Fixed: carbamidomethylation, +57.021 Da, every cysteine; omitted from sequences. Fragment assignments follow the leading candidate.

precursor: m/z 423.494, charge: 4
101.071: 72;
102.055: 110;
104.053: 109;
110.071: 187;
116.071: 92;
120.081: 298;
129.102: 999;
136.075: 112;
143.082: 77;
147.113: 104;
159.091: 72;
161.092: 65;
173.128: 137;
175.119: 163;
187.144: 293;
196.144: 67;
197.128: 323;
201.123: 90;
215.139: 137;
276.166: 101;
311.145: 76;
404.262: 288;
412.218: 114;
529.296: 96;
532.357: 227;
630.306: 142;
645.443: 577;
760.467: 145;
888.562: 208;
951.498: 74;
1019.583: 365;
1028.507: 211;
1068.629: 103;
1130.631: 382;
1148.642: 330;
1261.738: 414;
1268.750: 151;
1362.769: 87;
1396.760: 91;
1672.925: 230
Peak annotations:
y1+: 175.119
y2+: 276.166
y3+: 404.262
y4+: 532.357
y5+: 645.443
y6+: 760.467
y7+: 888.562
y9+: 1148.642
y10+: 1261.738
y11+: 1362.769
y9-H2O+: 1130.631
b4-H2O+: 412.218
b9-H2O+: 1028.507
a1+: 101.071
int(LS-CO): 173.128
int(TL-CO): 187.144
int(TL-H2O): 197.128
int(LS): 201.123
int(TL): 215.139
imm E: 102.055
imm M: 104.053
Top hit: QLSTLEMKDIKKTR (0.99)
Mods: none; Elemental formula: C72H131N21O23S; Share of listed intensity explained: 57%; Backbone bonds with an ion: 10 of 13; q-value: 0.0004; Taxon: Mus musculus; Measured neutral mass: 1689.947 Da

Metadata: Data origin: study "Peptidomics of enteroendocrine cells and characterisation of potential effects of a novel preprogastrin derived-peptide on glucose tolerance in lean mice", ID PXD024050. The material is from Mus musculus. The analysis was done without digesting the sample with a protease. What were the spectra measured on? Q Exactive.